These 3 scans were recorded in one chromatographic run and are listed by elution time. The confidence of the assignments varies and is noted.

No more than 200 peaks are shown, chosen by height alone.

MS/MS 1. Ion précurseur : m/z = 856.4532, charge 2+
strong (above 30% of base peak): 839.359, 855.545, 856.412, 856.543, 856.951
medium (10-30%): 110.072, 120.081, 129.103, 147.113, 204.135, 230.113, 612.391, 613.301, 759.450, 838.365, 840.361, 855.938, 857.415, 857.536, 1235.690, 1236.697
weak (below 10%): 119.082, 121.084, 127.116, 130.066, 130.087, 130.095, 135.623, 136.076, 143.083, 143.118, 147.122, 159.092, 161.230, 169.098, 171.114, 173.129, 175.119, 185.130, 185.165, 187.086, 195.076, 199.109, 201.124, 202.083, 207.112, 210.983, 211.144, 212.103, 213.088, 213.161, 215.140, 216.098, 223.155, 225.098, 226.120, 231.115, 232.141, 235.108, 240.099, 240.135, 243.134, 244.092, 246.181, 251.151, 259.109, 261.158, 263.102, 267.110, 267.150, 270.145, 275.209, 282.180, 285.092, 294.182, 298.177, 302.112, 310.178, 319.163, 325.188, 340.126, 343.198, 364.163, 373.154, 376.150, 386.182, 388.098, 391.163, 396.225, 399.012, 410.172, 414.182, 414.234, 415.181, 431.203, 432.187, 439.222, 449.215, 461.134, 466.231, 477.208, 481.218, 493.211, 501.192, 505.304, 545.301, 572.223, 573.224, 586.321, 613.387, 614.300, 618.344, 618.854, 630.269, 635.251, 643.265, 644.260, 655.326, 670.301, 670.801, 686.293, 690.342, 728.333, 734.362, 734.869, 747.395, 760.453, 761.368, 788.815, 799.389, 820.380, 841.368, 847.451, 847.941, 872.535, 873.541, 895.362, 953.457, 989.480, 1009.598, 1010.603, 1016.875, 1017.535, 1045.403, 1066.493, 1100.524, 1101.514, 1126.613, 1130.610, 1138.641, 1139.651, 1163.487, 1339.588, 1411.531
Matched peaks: 1235.69 y11, 120.08 immonium F, 1236.70 y11 M+1, 759.45 y7, 612.39 y6, 110.07 immonium H, 175.12 y1, 872.54 y8, 618.34 y11²⁺, 760.45 y7 M+1, 1009.60 y9, 847.94 p-NH3²⁺, 1100.52 b10, 873.54 y8 M+1, 505.30 y9²⁺, 449.22 a5, 477.21 b5, 953.46 b9, 1010.60 y9 M+1, 1138.64 y10, 232.14 y2, 1139.65 y10 M+1, 847.45 p-H2O²⁺, 364.16 int. PEH, 216.10 b3, 282.18 int. PAL, 121.08 immonium F M+1
What it could be: {"AGSNFPEHIFPALVGR": "almost certain, 99%"}
Calculated mass: 1710.8842 Da; Share of listed intensity explained: 22%

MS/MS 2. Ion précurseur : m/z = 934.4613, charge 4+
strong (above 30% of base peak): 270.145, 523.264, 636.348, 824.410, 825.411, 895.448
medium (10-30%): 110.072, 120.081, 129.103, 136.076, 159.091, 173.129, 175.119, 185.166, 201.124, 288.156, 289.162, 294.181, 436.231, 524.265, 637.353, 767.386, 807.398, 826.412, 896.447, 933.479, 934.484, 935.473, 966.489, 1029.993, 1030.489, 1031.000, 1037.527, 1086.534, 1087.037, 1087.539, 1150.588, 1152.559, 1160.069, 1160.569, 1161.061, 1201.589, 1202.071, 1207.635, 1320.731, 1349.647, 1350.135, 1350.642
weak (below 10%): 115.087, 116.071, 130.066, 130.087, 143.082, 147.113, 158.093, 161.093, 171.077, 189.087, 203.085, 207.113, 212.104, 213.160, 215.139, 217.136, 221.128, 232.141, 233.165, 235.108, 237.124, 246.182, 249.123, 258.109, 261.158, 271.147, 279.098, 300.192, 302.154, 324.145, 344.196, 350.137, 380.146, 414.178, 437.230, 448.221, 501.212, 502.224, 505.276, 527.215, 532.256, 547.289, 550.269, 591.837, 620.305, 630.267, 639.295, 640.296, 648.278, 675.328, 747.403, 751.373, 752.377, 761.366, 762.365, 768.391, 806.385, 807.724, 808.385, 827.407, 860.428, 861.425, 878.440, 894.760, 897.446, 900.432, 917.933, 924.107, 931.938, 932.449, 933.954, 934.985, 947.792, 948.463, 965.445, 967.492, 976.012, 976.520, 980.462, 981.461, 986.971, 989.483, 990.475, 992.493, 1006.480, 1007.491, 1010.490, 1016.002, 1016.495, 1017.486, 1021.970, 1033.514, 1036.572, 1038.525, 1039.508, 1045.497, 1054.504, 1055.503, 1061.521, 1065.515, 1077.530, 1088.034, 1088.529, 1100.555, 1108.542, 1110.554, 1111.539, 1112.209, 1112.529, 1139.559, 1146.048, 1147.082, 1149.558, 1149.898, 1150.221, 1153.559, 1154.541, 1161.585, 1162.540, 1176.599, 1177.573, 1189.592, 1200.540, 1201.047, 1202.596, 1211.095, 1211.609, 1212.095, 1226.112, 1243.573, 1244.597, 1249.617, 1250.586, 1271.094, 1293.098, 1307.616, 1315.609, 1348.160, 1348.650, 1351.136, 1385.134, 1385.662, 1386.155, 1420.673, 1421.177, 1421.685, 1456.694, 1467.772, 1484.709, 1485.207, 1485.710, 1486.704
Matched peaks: 824.41 y8, 523.26 y5, 895.45 y9, 636.35 y6, 825.41 y8 M+1, 120.08 immonium F, 136.08 immonium Y, 436.23 y4, 966.49 y10, 1160.57 b21²⁺ M+1, 767.39 y7, 896.45 y9 M+1, 173.13 int. SL-CO, 1086.53 b20²⁺, 1087.04 b20²⁺ M+1, 1030.49 b19²⁺ M+1, 201.12 int. SL, 110.07 immonium H, 1029.99 b19²⁺, 524.27 y5 M+1, 175.12 y1, 1349.65 b24²⁺, 637.35 y6 M+1, 826.41 y8 M+2, 1087.54 b20²⁺ M+2, 1160.07 b21²⁺, 1152.56 y12, 185.17 int. LV-CO, 289.16 y3, 1161.06 b21²⁺ M+2, 1201.59 b22-H2O²⁺, 1037.53 y11, 931.94 b17²⁺, 967.49 y10 M+1, 1485.21 b28²⁺ M+1, 768.39 y7 M+1, 380.15 int. TYD, 897.45 y9 M+2, 143.08 int. AA, 235.11 int. SF, 300.19 int. SLV, 1421.18 b26²⁺ M+1, 1484.71 b28²⁺, 1153.56 y12 M+1, 1485.71 b28²⁺ M+2, 1038.53 y11 M+1, 1088.03 b20²⁺ M+3, 1421.69 b26²⁺ M+2, 249.12 int. TF, 261.16 int. FI, 213.16 int. LV, 1420.67 b26²⁺, 258.11 int. DAA, 527.22 int. FTYD, 279.10 int. YD, 215.14 b2, 1456.69 y28-H2O²⁺, 232.14 y2, 1315.61 y13, 221.13 int. TF-CO, 207.11 int. SF-CO, 302.15 int. GML, 233.17 int. FI-CO, 980.46 b18²⁺, 448.22 y9²⁺, 1077.53 b20-H2O²⁺, 158.09 y1-NH3, 115.09 int. AA-CO, 350.14 int. YDA, 344.20 b3-H2O, 948.46 y27³⁺
What it could be: {"LTFITDNSLVAAGHDC[Carbamidomethyl]FPVLFTYDAAAGMLSFGGR": "almost certain, 99%"}
Calculated mass: 3733.7909 Da; Share of listed intensity explained: 55%

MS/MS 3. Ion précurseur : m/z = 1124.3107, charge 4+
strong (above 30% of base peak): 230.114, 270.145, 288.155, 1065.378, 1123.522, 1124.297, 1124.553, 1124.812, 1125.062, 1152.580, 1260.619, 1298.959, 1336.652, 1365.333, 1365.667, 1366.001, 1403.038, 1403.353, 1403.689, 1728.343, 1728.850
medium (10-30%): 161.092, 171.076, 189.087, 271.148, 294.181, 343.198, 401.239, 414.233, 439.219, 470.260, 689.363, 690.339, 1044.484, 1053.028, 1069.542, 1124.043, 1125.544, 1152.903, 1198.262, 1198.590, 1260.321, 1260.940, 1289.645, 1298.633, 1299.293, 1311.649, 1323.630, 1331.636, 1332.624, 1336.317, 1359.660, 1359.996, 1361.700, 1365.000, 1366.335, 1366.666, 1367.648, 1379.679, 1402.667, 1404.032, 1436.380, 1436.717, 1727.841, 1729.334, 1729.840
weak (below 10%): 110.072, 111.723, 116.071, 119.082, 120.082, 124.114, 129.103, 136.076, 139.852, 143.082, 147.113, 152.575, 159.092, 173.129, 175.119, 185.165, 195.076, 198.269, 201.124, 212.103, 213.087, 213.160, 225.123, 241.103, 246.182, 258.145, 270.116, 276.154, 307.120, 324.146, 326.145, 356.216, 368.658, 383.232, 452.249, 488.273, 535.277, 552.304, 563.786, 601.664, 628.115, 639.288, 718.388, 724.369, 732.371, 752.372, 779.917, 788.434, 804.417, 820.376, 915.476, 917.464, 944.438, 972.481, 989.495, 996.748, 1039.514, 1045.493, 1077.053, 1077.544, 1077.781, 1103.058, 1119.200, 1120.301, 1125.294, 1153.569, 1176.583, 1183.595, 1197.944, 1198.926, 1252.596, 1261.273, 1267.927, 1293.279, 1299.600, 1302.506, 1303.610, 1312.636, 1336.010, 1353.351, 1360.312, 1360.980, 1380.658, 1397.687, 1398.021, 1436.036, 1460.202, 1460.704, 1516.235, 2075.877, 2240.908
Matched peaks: 270.15 b3-H2O, 1365.33 y35³⁺ M+1, 1366.00 y35³⁺ M+3, 1365.67 y35³⁺ M+2, 288.16 b3, 1728.85 y30²⁺ M+2, 1728.34 y30²⁺ M+1, 189.09 b2, 1436.38 b37³⁺, 1402.67 y24²⁺, 1365.00 y35³⁺, 470.26 b5-H2O, 1727.84 y30²⁺, 171.08 b2-H2O, 271.15 b3-H2O M+1, 1436.72 b37³⁺ M+1, 161.09 a2, 1331.64 y22²⁺, 401.24 b4, 488.27 b5, 110.07 immonium H, 1336.01 y34³⁺, 1039.51 b9, 1197.94 y31³⁺, 732.37 b13²⁺, 383.23 b4-H2O, 779.92 b14-H2O²⁺, 136.08 immonium Y, 326.15 int. PNN, 159.09 immonium W, 120.08 immonium F
What it could be: {"STVLSLDWHPNNVLLAAGSC[Carbamidomethyl]DFKC[Carbamidomethyl]RIFSAYIKEVEERPA picked at isotope +1": "less likely, 35%", "STVLSLDWHPNN[Deamidated]VLLAAGSC[Carbamidomethyl]DFKC[Carbamidomethyl]RIFSAYIKEVEERPA": "less likely, 30%", "STVLSLDWHPN[Deamidated]NVLLAAGSC[Carbamidomethyl]DFKC[Carbamidomethyl]RIFSAYIKEVEERPA": "less likely, 25%"}

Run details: The sample originates from Homo sapiens. Fragmentation by HCD.